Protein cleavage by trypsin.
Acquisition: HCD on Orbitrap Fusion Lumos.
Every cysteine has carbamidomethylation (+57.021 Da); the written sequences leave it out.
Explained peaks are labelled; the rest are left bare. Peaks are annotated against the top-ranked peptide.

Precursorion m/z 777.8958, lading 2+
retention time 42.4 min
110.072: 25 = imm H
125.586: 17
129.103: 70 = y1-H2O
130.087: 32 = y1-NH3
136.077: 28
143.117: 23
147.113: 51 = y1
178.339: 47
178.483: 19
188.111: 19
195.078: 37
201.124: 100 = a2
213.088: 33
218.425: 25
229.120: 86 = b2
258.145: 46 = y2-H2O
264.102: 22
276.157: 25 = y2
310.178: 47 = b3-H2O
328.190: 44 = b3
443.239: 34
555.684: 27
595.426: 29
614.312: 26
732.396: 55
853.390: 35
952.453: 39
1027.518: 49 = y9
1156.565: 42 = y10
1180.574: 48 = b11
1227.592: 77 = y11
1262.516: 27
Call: EVVAEGHTIEDVEK [90%]
Modifications: none
Elemental formula: C66H107N17O26
Calculated monoisotopic mass: 1553.7573 Da
Precursor mass error: +12.7 ppm
Measured neutral mass: 1553.777 Da